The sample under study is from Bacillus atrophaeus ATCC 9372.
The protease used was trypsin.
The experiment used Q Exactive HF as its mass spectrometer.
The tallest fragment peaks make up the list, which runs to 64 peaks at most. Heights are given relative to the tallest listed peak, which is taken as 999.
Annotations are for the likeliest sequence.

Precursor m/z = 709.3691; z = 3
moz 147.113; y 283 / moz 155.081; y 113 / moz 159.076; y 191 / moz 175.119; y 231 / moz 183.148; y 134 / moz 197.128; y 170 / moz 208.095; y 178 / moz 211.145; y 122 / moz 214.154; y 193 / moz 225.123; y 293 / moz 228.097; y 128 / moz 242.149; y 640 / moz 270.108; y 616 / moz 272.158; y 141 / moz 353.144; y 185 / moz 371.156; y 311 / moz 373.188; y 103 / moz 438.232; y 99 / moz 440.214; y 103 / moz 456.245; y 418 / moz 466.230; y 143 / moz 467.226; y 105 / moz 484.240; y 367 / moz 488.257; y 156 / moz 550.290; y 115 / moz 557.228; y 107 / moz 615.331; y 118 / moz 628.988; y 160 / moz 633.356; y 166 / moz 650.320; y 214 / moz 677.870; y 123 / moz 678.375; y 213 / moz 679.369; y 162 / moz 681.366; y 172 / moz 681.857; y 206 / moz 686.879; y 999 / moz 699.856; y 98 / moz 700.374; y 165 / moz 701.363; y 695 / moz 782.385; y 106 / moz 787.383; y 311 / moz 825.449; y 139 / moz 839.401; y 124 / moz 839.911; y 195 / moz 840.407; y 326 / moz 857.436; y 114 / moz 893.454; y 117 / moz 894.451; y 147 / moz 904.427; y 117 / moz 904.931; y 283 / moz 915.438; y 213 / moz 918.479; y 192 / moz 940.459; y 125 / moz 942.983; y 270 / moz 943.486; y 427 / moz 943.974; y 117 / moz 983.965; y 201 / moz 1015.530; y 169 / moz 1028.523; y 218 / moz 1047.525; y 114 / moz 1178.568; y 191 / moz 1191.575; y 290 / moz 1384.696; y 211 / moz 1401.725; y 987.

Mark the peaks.
y(1) +K = 147.113 | y(5) = 650.320 | y(6) +H = 787.383 | y(7) +Q = 915.438 | y(8) +I = 1028.523 | y(9) +Y = 1191.575 | y(11) +PI = 1401.725 | y(11)²⁺ = 701.363 | y(15)²⁺ = 894.451 | y(16)²⁺ +P = 942.983 | y(16)³⁺ = 628.988 | b(2) +LQ = 242.149 | y(11)-NH3 = 1384.696 | y(14)-NH3²⁺ = 857.436 | b(2)-NH3 = 225.123 | b(9)-NH3 = 918.479 | a(2) = 214.154 | internal-PGD = 270.108 | internal-PGDT = 371.156 | internal-PGDTL = 484.240 | y(16)²⁺ M+1 = 943.486

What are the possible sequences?
LQPGDTLPIYIQHNQNFK (probable)
Probably co-isolated: QLMEDAVSSALQK (2+), giving b(3) = 373.188 | y(6) = 633.356 | y(10) = 1047.525 | y(11) = 1178.568